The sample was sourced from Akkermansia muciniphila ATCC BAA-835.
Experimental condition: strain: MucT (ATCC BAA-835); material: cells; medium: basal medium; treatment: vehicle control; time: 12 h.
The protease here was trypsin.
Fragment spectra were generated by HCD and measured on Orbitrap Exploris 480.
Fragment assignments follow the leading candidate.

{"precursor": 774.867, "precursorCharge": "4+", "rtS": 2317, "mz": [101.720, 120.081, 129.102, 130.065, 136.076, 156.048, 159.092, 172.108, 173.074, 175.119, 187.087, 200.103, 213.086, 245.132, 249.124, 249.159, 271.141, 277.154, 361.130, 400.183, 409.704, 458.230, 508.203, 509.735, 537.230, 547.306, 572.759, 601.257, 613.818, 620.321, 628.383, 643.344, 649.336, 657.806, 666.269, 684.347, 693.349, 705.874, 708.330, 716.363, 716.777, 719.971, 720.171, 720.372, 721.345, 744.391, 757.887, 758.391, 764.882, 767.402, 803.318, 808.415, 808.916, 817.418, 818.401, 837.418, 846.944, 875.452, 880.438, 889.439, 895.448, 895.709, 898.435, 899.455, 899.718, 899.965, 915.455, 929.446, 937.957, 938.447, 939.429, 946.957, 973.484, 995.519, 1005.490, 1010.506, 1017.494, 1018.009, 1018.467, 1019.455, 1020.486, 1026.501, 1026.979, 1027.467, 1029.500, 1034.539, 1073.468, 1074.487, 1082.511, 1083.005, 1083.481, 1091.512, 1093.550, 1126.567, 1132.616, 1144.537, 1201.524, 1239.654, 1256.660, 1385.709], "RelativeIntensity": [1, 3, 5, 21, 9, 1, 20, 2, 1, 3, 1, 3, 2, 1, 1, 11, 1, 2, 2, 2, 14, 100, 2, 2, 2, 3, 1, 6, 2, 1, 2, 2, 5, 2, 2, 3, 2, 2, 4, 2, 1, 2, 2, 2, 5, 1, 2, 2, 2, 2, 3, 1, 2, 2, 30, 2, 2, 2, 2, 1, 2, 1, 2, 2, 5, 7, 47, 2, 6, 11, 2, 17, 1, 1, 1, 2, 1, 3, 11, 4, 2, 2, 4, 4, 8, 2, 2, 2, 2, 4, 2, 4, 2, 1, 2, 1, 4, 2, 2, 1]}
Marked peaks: 120.081 -> immonium F, 159.092 -> immonium W, 172.108 -> a2+, 175.119 -> y1+, 200.103 -> b2+, 245.132 -> internal LM, 249.124 -> internal FT, 271.141 -> b3+, 400.183 -> b4+, 409.704 -> y6++, 458.230 -> y7++, 509.735 -> y8++, 547.306 -> y4+, 620.321 -> b11-NH3++, 684.347 -> b12-H2O++, 721.345 -> y5+, 757.887 -> b13-H2O++, 758.391 -> b13-H2O++ M+1, 767.402 -> b7-NH3+, 808.415 -> b14-H2O++, 808.916 -> b14-H2O++ M+1, 817.418 -> b14++, 818.401 -> y6+, 837.418 -> b15-NH3++, 880.438 -> b16-H2O++, 889.439 -> b16++, 898.435 -> y7-NH3+, 899.455 -> b8+, 915.455 -> y7+, 937.957 -> b17-H2O++, 938.447 -> b17-NH3++, 946.957 -> b17++, 995.519 -> b9-NH3+, 1018.467 -> y8+, 1091.512 -> b19++, 1126.567 -> b10-NH3+, 1256.660 -> b11+, 1385.709 -> b12+
Top candidate: QAAEQKKDLMIEFTGSDWCPPC(+71.04)MQLR, 90%
Elemental formula: C133H210N36O41S4 | Theoretical neutral mass: 3095.4337 Da | Backbone bonds with an ion: 15 of 25 | From protein: Thioredoxin domain (Amuc_0147, B2ULU7) | Measured neutral mass: 3095.439 Da